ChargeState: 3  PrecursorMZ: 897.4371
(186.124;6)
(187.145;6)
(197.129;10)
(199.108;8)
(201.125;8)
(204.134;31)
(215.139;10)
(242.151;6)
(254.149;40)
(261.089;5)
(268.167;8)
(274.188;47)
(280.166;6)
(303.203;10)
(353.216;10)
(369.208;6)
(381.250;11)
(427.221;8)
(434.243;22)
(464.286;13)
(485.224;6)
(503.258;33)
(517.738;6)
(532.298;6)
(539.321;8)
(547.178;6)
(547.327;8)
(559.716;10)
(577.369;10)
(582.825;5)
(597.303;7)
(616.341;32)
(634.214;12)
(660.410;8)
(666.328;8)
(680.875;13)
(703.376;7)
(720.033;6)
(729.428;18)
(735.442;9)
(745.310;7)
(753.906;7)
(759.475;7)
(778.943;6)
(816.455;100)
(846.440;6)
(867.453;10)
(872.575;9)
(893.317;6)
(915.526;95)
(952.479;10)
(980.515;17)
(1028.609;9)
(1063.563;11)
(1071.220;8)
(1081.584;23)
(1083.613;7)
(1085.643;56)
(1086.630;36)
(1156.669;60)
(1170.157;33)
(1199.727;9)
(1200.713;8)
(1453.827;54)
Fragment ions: 204.13 y_2; 303.20 y_3; 434.24 y_4; 547.33 y_5; 660.41 y_6; 759.48 y_7; 1199.73 y_11; 980.52 y_18++; 547.18 b_4; 634.21 b_5; 186.12 y_2-H2O; 1063.56 y_20-H2O++
Proposed peptides: {"QEEC(cam)SPGGC(cam)LMELAQQLVIIMVGK": 0.90}
Chemical formula: C113H192N30O37S4; Precursor mass error: -2.0 ppm; Bond coverage: 10 of 23; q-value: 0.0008; Neutral mass: 2689.289 Da

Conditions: Species sampled: Nematostella vectensis. Proteins were digested with trypsin. Source instrument: Q Exactive. Fragment peaks have been charge-reduced to 1+ wherever their charge could be determined.